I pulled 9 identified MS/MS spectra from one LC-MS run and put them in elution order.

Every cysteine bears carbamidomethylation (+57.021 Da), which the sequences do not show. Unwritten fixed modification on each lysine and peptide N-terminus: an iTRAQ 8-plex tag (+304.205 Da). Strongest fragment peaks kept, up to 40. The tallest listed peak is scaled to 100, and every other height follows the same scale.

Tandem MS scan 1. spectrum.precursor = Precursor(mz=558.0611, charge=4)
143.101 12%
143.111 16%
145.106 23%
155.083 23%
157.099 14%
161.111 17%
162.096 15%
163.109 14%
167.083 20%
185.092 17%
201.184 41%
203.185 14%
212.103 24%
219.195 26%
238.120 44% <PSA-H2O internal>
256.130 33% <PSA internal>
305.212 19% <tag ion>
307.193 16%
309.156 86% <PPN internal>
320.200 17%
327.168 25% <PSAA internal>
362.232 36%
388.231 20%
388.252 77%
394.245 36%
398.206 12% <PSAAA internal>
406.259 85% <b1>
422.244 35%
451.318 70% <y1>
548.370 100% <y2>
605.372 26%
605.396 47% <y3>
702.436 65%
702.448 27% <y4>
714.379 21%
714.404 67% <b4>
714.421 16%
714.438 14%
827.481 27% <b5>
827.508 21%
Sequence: TPPNIPSAAAESSPGPK (confidence 90%)

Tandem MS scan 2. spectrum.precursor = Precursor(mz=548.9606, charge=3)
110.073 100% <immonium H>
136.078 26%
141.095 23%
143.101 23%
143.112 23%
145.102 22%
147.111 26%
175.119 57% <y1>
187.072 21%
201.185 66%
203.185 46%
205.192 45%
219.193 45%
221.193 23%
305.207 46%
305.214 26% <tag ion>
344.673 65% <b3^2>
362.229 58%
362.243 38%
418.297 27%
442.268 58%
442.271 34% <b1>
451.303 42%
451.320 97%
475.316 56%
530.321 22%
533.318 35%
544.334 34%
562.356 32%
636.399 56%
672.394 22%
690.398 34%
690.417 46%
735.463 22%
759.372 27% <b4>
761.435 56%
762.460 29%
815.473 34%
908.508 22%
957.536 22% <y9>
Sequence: HMDAAGEVLLER (confidence 99%)

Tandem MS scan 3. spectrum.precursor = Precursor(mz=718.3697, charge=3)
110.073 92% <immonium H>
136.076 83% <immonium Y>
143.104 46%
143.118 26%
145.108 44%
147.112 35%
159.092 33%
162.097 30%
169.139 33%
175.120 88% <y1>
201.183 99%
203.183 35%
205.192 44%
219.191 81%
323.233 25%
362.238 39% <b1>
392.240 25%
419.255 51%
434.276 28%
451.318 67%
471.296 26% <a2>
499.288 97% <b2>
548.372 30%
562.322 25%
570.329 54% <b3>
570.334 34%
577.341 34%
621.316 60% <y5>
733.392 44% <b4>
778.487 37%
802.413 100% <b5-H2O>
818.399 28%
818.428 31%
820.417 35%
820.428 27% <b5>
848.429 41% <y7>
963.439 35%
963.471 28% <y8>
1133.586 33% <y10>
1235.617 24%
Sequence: GHAYSVTGIDQVNFQGR (confidence 99%)

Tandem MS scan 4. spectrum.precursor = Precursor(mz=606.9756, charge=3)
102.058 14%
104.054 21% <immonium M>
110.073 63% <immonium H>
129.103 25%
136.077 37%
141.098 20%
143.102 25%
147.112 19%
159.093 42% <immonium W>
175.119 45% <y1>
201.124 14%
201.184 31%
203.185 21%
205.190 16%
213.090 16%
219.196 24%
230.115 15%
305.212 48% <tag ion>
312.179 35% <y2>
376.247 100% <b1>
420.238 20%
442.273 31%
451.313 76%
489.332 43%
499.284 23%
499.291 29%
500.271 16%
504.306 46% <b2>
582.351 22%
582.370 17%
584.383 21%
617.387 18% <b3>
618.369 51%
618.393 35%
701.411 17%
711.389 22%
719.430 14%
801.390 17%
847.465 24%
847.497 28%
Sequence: AQIMNVSWSADHR (confidence 90%)

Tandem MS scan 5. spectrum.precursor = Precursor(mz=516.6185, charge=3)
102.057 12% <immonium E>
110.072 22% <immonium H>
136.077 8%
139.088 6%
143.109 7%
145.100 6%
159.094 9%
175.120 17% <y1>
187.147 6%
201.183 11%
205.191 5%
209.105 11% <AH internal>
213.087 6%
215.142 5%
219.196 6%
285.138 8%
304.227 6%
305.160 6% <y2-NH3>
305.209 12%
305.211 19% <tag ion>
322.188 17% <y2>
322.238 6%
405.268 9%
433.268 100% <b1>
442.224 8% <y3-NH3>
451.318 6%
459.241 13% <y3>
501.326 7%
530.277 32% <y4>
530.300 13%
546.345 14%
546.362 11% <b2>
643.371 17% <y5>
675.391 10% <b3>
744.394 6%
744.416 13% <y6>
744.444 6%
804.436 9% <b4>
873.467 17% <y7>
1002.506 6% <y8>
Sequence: QIEETLAHFR (confidence 99%)

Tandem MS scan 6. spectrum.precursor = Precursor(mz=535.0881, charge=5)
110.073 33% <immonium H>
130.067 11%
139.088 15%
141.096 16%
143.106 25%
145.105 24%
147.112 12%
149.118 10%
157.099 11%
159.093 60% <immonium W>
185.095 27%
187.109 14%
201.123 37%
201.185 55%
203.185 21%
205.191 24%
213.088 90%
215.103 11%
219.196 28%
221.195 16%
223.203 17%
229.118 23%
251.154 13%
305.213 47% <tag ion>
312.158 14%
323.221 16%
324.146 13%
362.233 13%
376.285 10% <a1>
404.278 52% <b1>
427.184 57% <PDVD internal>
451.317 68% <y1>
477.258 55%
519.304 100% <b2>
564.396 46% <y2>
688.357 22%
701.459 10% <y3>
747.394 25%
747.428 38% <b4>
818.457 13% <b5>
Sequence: VDIDAPDVDIQSPDWHLK (confidence 90%)

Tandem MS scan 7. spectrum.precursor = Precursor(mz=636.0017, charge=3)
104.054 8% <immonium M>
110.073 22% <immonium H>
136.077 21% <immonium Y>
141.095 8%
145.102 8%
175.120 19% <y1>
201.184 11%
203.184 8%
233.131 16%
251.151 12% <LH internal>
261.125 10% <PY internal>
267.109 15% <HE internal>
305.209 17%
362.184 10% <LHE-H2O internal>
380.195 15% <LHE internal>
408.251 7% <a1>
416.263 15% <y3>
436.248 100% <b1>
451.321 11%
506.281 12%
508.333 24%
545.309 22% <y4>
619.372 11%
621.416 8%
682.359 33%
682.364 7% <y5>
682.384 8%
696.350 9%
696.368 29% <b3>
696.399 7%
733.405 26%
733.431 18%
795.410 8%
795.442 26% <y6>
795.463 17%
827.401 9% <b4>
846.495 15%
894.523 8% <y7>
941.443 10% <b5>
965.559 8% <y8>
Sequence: MPYMNAVLHEIQR (confidence 99%)

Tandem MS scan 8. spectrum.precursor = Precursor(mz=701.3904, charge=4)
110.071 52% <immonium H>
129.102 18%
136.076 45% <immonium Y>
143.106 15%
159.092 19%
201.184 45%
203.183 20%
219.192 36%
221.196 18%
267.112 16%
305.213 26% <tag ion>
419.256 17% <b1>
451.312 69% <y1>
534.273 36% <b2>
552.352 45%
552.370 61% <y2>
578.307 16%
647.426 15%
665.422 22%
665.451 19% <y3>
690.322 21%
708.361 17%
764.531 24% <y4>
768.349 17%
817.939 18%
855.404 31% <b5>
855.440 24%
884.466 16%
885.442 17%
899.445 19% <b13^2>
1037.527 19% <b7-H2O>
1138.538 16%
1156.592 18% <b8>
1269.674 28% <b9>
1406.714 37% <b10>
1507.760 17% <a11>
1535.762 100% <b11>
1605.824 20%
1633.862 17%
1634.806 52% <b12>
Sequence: NDSSFLSTLHEVYLQVLTK (confidence 99%)

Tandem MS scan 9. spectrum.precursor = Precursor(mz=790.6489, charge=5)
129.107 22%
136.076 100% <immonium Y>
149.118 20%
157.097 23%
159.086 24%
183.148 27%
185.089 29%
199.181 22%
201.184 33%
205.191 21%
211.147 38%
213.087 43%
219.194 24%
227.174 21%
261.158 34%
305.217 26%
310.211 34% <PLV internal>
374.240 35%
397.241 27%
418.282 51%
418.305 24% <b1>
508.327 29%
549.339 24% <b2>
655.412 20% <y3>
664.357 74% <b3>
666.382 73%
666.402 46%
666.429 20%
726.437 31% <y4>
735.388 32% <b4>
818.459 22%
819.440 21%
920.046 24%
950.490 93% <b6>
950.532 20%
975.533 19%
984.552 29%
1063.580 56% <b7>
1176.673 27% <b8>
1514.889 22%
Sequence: IMDATNILVSPLVYLYPDIPKEEAFGK (confidence 90%)

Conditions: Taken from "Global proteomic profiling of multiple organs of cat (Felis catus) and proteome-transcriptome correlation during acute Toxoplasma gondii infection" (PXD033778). The sample was obtained from Felis catus. The sample: time: 7 days post-infection. The digest was prepared with trypsin. Acquisition was done on TripleTOF 5600.